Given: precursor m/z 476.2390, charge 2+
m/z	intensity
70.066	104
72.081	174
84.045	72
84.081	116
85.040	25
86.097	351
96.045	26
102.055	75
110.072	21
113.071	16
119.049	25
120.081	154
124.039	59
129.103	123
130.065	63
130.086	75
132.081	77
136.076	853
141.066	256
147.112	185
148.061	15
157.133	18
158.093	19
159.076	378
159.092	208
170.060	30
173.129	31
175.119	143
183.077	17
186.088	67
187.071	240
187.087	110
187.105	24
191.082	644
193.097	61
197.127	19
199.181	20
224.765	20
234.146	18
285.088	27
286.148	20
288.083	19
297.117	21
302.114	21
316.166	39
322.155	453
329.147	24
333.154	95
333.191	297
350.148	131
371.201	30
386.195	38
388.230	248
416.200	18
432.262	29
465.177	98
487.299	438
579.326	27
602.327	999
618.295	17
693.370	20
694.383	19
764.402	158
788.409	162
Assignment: YWDVGGVR
Reliability: 0.98
Matched intensity: 48% | Bonds covered: 5 of 7 | Observed mass: 950.463 Da | Stretches of unproven order: G5-V7
Fragment assignments: 72.08 [imm(V)], 136.08 [imm(Y)], 158.09 [y(1)-NH3+], 159.09 [imm(W)], 175.12 [y(1)+], 302.11 [internal WD], 322.16 [a(2)+], 329.15 [internal DVGG], 350.15 [b(2)+], 371.20 [y(4)-NH3+], 386.20 [y(7)-NH3++], 388.23 [y(4)+], 465.18 [b(3)+], 487.30 [y(5)+], 602.33 [y(6)+], 788.41 [y(7)+]

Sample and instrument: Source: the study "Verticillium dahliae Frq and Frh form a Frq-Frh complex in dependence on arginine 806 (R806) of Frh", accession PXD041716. The analysed material came from Verticillium dahliae JR2. Recorded for this sample: strain: JR2; material: mycelium; medium: simulated xylem medium; time: 2 days; extract: GFP pull-down eluate. Digest: trypsin. The instrument was Q Exactive HF. Processing: isotope clusters collapsed and converted to charge 1; other peaks left as measured.